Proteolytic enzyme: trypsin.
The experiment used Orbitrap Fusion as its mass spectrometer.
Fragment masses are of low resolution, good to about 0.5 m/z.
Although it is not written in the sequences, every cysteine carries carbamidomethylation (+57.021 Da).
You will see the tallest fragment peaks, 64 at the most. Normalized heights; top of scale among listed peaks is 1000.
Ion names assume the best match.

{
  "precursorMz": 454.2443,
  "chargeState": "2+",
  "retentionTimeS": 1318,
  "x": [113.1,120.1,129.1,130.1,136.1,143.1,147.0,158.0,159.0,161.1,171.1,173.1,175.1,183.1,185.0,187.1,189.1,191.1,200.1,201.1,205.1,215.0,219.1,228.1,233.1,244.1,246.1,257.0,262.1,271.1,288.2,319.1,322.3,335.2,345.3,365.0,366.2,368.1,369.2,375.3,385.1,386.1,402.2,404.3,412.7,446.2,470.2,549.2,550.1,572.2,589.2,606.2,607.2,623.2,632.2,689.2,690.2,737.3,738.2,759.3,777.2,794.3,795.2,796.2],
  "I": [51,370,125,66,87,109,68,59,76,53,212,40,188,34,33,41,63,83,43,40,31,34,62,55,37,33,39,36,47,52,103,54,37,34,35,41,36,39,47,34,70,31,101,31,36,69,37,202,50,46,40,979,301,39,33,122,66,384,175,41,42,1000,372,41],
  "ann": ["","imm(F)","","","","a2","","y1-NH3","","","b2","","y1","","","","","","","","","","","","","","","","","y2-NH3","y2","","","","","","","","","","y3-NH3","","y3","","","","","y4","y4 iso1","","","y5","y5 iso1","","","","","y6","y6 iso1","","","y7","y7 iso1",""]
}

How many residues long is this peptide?
Residues: 8.

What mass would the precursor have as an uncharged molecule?
906.474 Da = 2 × (m/z − 1.00728).

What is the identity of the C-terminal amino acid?
That is arginine (R).

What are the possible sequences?
LGMGFNLR
How sure: 99%
Runners-up: n/a

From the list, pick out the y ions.
y1, y2, y3, y4, y5, y6 and y7.

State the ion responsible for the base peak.
The peak at m/z 794.3 is the ion y7, which here means the last 7 residues (GMGFNLR), charge 1+.